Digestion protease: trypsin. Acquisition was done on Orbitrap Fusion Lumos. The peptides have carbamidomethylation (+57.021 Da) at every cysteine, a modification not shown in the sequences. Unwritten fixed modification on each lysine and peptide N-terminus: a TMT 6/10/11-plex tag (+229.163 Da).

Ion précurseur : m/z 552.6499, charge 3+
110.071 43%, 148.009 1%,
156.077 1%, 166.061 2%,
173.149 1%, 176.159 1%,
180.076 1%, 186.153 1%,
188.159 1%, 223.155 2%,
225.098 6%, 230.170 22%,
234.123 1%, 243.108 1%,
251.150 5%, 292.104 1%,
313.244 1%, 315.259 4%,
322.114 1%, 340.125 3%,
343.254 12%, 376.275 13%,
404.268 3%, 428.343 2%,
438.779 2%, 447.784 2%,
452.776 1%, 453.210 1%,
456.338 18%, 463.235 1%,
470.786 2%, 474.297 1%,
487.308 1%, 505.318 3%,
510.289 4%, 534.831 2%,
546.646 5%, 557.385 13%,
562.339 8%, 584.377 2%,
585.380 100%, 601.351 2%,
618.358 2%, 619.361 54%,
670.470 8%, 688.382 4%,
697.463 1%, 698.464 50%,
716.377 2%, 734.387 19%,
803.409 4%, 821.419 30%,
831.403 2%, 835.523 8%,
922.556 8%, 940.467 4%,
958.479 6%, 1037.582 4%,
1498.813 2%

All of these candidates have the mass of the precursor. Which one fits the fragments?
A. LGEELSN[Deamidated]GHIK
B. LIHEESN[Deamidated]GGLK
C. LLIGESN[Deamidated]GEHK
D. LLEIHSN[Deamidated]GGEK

Choice D, LLEIHSN[Deamidated]GGEK. For the b and y ions, the match counts are 2 for A, 3 for B, 3 for C and 14 for D.

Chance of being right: 0.99
Interpreted peaks: 110.071: H immonium, 223.155: IH-CO internal, 225.098: HS internal, 230.170: whole tag, 251.150: IH internal, 315.259: a1, 322.114: HSN[Deamidated]-H2O internal, 340.125: HSN[Deamidated] internal, 343.254: b1, 376.275: y1, 428.343: a2, 452.776: b6-H2O++, 453.210: IHSN[Deamidated] internal, 456.338: b2, 487.308: y2-H2O, 505.318: y2, 510.289: b7-H2O++, 546.646: parent-H2O+++, 557.385: a3, 562.339: y3, 585.380: b3, 601.351: y4-H2O, 619.361: y4, 670.470: a4, 698.464: b4, 716.377: y5-H2O, 734.387: y5, 803.409: y6-H2O, 821.419: y6, 835.523: b5, 922.556: b6, 940.467: y7-H2O, 958.479: y7, 1037.582: b7